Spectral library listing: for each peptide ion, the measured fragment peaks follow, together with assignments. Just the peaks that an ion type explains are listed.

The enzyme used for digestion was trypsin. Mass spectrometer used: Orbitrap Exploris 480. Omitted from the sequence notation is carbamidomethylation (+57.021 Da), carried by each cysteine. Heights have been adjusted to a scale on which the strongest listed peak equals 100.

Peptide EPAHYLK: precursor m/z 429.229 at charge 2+
110.0712	21	Imm-H
129.1021	100	y1-18
130.0862	69	y1-17
136.0756	10	Imm-Y
147.1126	94	y1
260.1972	20	y2
372.1668	11	internal-AHY
417.1879	49	b4-18
423.2602	19	y3
560.3177	19	y4
580.2506	50	b5-18
614.3312	6	y5-17
631.3539	18	y5
693.3318	10	b6-18
728.3991	24	y6
Est. probability: 99%

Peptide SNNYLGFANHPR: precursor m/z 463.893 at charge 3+
110.0712	9	Imm-H
120.0807	15	Imm-F
136.0757	22	Imm-Y
174.0874	3	a2
175.1191	5	y1
177.1023	8	internal-GF-28
185.0558	8	b2-17
202.0824	15	b2
205.0972	4	internal-GF
250.1189	14	internal-NY-28
272.1722	20	y2
278.1138	4	internal-NY
299.0988	4	b3-17
391.1936	7	y7-17(2+)
409.2305	9	y3
506.2482	3	y4-17
523.2733	17	y4
577.2833	5	y5-17
594.3104	39	y5
741.3788	22	y6
781.3770	6	y7-17
798.3998	100	y7
894.4612	4	y8-17
911.4841	35	y8
1074.5490	3	y9
Est. probability: 99%